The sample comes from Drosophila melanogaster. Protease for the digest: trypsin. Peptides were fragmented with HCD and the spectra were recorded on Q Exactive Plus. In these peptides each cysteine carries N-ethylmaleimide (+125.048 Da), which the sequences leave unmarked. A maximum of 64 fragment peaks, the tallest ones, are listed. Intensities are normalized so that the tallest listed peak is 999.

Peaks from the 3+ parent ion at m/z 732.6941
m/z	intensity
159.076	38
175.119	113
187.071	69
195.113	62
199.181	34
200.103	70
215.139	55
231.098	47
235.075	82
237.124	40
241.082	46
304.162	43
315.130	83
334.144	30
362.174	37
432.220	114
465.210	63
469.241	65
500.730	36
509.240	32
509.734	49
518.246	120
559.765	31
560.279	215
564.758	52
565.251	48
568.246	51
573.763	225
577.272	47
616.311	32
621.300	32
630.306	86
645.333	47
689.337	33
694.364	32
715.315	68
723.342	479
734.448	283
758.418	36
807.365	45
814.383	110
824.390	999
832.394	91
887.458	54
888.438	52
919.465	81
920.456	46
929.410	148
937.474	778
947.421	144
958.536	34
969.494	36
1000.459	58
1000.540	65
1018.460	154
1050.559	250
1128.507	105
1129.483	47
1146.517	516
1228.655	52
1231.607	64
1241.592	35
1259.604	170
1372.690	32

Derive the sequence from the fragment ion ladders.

Precursor m/z 732.6941 at 3+ works out to 2195.060 Da neutral mass.

From the C-terminus, the y series, with water plus one proton (19.018) as its origin:
y1 175.119: +156.101 = R
y2 304.162: +129.043 = E
y3 432.220: +128.058 = Q
y4 560.279: +128.059 = Q
y5 723.342: +163.063 = Y
y6 824.390: +101.048 = T
y7 937.474: +113.084 = L/I
y8 1050.559: +113.085 = L/I
Spacing between the final y ion and MH+: 1145.51 = residues not identified by this step

b ladder as read from the N-terminus, with a proton (1.007) as the base:
b ion 832.394: +831.387 = residues not identified by this step
b ion 947.421: +115.027 = D
b ion 1018.460: +71.039 = A
b ion 1146.517: +128.057 = Q
b ion 1259.604: +113.087 = L/I
b ion 1372.690: +113.086 = L/I

These singly charged ions give only part of the sequence: (831.387 Da)DAQLLTYQQER. Any L could be I.

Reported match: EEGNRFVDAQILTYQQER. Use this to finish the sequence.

EEGNRFV weighs 831.388, for the gap of 831.387.
Peptide mass: 2195.061 Da (calculated).

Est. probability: 0.99
Peak identities: 159.076 [int(EG-CO)]; 175.119 [y1]; 187.071 [int(EG)]; 200.103 [int(AQ)]; 215.139 [int(LT)]; 231.098 [a2]; 241.082 [b2-H2O]; 304.162 [y2]; 315.130 [int(DAQ)]; 362.174 [y5++]; 432.220 [y3]; 465.210 [b8-H2O++]; 469.241 [y7++]; 500.730 [b9-H2O++]; 509.734 [b9++]; 560.279 [y4]; 564.758 [b10-H2O++]; 565.251 [b10-NH3++]; 568.246 [b5-H2O]; 573.763 [b10++]; 621.300 [b11-H2O++]; 630.306 [b11++]; 715.315 [b6-H2O]; 723.342 [y5]; 807.365 [y6-NH3]; 814.383 [b7-H2O]; 824.390 [y6]; 832.394 [b7]; 919.465 [y7-H2O]; 920.456 [y7-NH3]; 929.410 [b8-H2O]; 937.474 [y7]; 947.421 [b8]; 969.494 [y16++]; 1018.460 [b9]; 1050.559 [y8]; 1128.507 [b10-H2O]; 1129.483 [b10-NH3]; 1146.517 [b10]; 1231.607 [a11]; 1241.592 [b11-H2O]; 1259.604 [b11]; 1372.690 [b12]